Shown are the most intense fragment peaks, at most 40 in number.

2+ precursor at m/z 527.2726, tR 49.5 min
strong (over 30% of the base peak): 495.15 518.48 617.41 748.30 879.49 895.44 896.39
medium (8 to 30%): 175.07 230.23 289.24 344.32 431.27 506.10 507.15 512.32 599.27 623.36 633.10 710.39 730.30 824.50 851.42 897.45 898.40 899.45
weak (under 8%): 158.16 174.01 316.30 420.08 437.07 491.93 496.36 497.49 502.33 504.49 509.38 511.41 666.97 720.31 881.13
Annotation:
y1	175.07
y5	623.36
y6	710.39
b1	344.32
b2	431.27
b4	617.41
b5	748.30
b6	879.49
y1-NH3	158.16
y2-NH3	289.24
b3-H2O	512.32
a1	316.30
a3	502.33
p-H2O^2+	518.48
Top hit: (+229.16)-NSVSMMR (confidence 98%)
Mods: a TMT 6/10/11-plex tag on the N-terminus | Chemical formula: C39[13C]4H77N12[15N]O13S2 | Precursor error: -0.3 ppm | Backbone bonds with an ion: 5 of 6 | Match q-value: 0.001 | Precursor neutral mass: 1052.531 Da | Order taken from the database: V3-S4

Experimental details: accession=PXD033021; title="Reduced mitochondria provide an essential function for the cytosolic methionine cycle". The biological source of the sample is Paratrimastix pyriformis. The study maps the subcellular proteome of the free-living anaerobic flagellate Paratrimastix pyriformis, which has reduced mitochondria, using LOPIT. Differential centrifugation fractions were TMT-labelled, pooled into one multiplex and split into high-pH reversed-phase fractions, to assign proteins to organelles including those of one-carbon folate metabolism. Sample conditions: material: cells; tmt channels: differential centrifugation subcellular fractions (LOPIT). Proteins were subjected to digestion with trypsin. Run on Orbitrap Fusion, fragmented with CID. Expect fragment mass errors of up to 0.5 m/z.